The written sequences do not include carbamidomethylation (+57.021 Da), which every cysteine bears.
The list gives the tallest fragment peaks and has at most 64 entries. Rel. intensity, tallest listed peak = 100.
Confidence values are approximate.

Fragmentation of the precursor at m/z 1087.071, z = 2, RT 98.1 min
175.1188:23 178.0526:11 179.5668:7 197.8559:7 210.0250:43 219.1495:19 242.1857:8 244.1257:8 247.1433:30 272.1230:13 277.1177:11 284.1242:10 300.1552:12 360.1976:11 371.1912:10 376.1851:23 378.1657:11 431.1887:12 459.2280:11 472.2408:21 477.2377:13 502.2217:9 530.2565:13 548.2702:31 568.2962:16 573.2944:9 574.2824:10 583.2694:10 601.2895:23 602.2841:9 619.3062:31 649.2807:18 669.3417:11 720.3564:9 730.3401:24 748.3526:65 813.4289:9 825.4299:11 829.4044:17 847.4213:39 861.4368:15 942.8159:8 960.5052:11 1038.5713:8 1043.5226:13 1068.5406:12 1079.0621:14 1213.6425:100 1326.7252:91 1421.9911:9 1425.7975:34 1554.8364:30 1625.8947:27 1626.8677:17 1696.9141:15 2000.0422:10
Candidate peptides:
1. VFETAAEVLKPYGVTHAGQR: highly likely
Modified residues: none
Share of listed intensity explained: 73%
Bond coverage: 13 of 19
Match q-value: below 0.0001
Protein's organism: Leishmania tarentolae
Measured neutral mass: 2172.127 Da
Stretches of unproven order: V1-F2, K10-Y12, G13-V14, H16-A17, G18-Q19
What each peak is: y1 175.12 | a2 219.15 | LK internal 242.19 | b2 247.14 | AAE internal 272.12 | FE internal 277.12 | AEV internal 300.16 | y3 360.20 | AAEV internal 371.19 | b3 376.19 | FET internal 378.17 | b4-H2O 459.23 | b4 477.24 | b5-H2O 530.26 | b5 548.27 | y5 568.30 | b6-H2O 601.29 | b6 619.31 | y6 669.34 | a7 720.36 | b7-H2O 730.34 | b7 748.35 | y15^2+ 813.43 | y8 825.43 | b8-H2O 829.40 | b8 847.42 | b9 960.51 | y11 1213.64 | y12 1326.73 | y13 1425.80 | y14 1554.84 | y15 1625.89 | y16 1696.91

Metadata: The study's record names Leishmania tarentolae and Trypanosoma cruzi cruzi. The protease used was trypsin. Spectrometer: Q Exactive.